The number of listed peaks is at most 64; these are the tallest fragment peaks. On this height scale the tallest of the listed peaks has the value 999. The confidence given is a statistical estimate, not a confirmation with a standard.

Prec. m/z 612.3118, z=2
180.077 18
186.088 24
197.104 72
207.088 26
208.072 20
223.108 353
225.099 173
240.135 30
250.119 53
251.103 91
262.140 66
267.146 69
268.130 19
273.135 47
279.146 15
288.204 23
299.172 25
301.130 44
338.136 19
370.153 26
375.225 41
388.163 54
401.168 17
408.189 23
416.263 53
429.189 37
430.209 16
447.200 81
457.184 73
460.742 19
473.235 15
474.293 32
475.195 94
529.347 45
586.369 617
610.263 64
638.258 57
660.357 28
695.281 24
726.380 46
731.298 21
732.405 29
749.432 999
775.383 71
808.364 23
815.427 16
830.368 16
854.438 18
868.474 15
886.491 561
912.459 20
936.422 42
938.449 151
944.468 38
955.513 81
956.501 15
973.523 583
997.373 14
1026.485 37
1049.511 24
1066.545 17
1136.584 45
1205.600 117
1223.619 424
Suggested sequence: SYSHYGIQIR, very high
PTMs: none | Mass error: -0.3 ppm | Bonds covered: 9 of 9 | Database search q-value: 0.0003 | Measured neutral mass: 1222.609 Da | Peptide ends: one end was not made by the enzyme
Ion assignments: 197.104 (internal SH-CO), 207.088 (internal SH-H2O), 223.108 (a2), 225.099 (internal SH), 251.103 (b2), 273.135 (internal HY-CO), 288.204 (y2), 299.172 (internal GIQ), 301.130 (internal HY), 338.136 (b3), 370.153 (internal YSH-H2O), 388.163 (internal YSH), 416.263 (y3), 447.200 (a4), 457.184 (b4-H2O), 475.195 (b4), 529.347 (y4), 586.369 (y5), 610.263 (a5), 638.258 (b5), 695.281 (b6), 732.405 (y6-NH3), 749.432 (y6), 808.364 (b7), 886.491 (y7), 936.422 (b8), 955.513 (y8-H2O), 956.501 (y8-NH3), 973.523 (y8), 1049.511 (b9), 1136.584 (y9), 1223.619 (prec)

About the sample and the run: This sample is of Saccharomyces cerevisiae origin. Sample details: material: affinity pull-down eluate. enzyme=trypsin. Data were collected on Orbitrap Fusion Lumos. Fragment peaks have been charge-reduced to 1+ wherever their charge could be determined.